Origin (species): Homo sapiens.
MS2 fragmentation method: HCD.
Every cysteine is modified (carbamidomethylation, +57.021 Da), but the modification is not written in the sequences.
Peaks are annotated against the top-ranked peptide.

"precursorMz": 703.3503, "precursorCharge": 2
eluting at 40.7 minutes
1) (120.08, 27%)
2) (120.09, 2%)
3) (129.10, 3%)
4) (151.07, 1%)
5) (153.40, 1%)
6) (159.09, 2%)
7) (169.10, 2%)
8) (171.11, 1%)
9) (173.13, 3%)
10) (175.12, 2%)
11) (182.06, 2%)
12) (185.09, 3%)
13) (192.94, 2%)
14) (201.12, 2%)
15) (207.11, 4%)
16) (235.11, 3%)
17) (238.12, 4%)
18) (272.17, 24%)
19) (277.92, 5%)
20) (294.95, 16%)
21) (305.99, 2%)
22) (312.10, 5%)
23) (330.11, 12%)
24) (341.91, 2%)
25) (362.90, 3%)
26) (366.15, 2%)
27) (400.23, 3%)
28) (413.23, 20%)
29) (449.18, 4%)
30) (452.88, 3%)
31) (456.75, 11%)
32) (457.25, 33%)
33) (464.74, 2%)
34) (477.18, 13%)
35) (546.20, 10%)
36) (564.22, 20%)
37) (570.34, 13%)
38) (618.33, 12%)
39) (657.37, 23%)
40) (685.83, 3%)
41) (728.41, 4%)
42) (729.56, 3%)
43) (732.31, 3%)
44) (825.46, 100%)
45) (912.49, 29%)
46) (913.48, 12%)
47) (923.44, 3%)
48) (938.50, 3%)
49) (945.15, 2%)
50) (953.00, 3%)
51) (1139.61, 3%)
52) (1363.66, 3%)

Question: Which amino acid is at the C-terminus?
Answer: It is arginine (R).

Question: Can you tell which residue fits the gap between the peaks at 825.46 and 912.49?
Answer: Peak-to-peak difference 87.03; matches serine (S), residue mass 87.03.

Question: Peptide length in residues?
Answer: The peptide has 13 residues.

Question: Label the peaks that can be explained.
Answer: 825.46 (y8), 457.25 (y4), 912.49 (y9), 120.08 (imm(F)), 272.17 (y2), 657.37 (y6), 564.22 (b5-NH3), 413.23 (y8 2+), 477.18 (b4-NH3), 570.34 (y5), 330.11 (b3-NH3), 456.75 (y9 2+), 728.41 (y7), 207.11 (internal-FS-CO), 400.23 (y3), 173.13 (internal-SI-CO), 732.31 (b7-NH3), 235.11 (internal-FS), 185.09 (internal-SP), 175.12 (y1), 169.10 (internal-PA), 366.15 (internal-SMF), 201.12 (internal-SI), 171.11 (internal-IG)

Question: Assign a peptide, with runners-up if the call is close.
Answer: QSMFSPASIGQPR (confidence 0.99)

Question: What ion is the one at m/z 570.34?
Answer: m/z 570.34 represents y5, namely the last 5 residues (IGQPR), charge 1+.

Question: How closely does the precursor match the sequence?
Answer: The calculated value is m/z 703.3483, and the resulting error is +2.9 ppm.

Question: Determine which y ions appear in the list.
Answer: y1, y2, y3, y4, y5, y6, y7, y8 and y9.